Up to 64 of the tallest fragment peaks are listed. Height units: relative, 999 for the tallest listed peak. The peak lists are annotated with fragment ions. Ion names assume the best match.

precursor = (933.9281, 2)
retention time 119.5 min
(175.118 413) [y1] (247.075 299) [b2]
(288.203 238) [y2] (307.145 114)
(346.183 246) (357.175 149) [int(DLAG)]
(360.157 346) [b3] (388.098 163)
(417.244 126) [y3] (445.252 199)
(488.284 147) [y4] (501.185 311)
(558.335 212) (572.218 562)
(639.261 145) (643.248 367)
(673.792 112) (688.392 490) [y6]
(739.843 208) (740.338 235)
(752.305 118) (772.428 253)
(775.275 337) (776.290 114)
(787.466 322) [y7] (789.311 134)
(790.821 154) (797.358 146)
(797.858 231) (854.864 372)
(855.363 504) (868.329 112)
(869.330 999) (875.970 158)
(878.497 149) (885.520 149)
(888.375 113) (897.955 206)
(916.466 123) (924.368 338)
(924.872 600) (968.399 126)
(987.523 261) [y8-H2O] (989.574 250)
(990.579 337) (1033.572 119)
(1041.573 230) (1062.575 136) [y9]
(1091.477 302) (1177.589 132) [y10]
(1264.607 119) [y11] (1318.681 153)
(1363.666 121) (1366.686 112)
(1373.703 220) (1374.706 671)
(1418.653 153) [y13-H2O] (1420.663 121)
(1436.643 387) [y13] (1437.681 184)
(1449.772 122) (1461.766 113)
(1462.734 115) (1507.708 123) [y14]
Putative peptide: MDLAGDSDGW(diox)VSLAELR
Posterior probability: 90%
Also possible: -
Theoretical neutral mass: 1865.8465 Da | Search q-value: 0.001 | Measured neutral mass: 1865.842 Da | Order not shown by the fragments: M1-D2, G5-D6, G9-W10, S12-L13

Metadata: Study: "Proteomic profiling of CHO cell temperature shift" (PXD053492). organism=Cricetulus griseus. The sample: strain: CHO-K1 (monoclonal antibody producing); material: cells; medium: SFM-II; treatment: 37 °C (no shift). Digestion: trypsin. Measured on Orbitrap Eclipse (HCD).